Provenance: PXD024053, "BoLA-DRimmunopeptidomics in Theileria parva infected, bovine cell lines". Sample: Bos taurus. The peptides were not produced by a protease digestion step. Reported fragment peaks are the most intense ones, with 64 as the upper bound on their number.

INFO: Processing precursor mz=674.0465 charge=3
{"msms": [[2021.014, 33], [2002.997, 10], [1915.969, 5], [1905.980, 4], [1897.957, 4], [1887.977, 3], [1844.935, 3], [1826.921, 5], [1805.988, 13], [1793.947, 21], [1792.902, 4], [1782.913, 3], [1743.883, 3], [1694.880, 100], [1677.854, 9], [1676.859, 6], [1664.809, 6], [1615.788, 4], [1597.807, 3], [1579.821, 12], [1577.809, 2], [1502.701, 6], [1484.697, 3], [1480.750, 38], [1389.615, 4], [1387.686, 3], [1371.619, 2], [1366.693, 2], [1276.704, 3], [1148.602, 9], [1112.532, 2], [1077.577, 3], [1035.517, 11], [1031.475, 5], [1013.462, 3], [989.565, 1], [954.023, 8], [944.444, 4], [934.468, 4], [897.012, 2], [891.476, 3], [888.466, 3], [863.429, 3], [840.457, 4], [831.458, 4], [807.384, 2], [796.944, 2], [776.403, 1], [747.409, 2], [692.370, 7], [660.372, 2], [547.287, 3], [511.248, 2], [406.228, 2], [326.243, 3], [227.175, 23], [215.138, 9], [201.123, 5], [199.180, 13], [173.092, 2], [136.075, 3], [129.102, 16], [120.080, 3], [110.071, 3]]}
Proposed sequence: LLVPGTYKITASARGYNPV (99%)
Modified residues: none | Chemical formula: C93H150N24O26 | Bond coverage: 10 of 18 | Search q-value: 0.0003 | Organism: Bos taurus | Measured neutral mass: 2019.118 Da
Fragment assignments: 215.138 -> y2, 776.403 -> y7, 863.429 -> y8, 934.468 -> y9, 1035.517 -> y10, 1148.602 -> y11, 1276.704 -> y12, 1694.880 -> y16, 1793.947 -> y17, 954.023 -> y18²⁺, 227.175 -> b2, 326.243 -> b3, 1805.988 -> b17, 1579.821 -> y15-H2O, 1676.859 -> y16-H2O, 1677.854 -> y16-NH3, 888.466 -> y17-H2O²⁺, 199.180 -> a2, 173.092 -> int(TA), 547.287 -> int(PGTYK), 660.372 -> int(PGTYKI), 136.075 -> imm Y